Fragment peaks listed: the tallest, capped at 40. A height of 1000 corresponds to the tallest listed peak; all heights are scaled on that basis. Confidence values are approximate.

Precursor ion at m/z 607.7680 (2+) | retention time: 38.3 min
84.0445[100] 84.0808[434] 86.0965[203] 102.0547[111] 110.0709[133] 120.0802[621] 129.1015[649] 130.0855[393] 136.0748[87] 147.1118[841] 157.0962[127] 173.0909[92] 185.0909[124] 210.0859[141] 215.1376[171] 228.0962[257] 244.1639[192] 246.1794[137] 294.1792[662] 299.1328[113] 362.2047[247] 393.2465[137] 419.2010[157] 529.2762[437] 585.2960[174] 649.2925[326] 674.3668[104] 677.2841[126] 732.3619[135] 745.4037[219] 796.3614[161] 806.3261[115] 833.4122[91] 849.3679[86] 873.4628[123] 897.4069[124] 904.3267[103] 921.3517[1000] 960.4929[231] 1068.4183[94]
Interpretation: RFDEEEDFK - confident, 99%
Theoretical neutral mass: 1213.5251 Da
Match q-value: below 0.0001
Protein match: Arginine--tRNA ligase, cytoplasmic (RARS1, A0A671U902)
Protein's organism: Sparus aurata
Precursor neutral mass: 1213.521 Da
Order not fixed by the main ion series: R1-D3
Peak identities: y1 = 147.1118, y2 = 294.1792, b3 = 419.2010, b5 = 677.2841, b6 = 806.3261, b7 = 921.3517, b8 = 1068.4183, y1-H2O = 129.1015, y1-NH3 = 130.0855, b7-NH3 = 904.3267, a5 = 649.2925, imm E-H2O = 84.0445, imm K-NH3 = 84.0808, imm E = 102.0547, imm F = 120.0802
Likely co-fragmented peptide: TGPSQADVEAIK (2+), giving y6 = 674.3668, y7 = 745.4037, y8 = 873.4628, y9 = 960.4929

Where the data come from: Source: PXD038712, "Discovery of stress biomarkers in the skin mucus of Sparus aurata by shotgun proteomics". The specimen is from Sparus aurata. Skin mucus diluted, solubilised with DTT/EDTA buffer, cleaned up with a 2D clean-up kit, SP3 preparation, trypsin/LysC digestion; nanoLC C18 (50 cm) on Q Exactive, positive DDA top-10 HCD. Sample conditions: material: skin mucus; treatment: repeated net-handling. The digest was prepared with trypsin. The measurements were made on Q Exactive.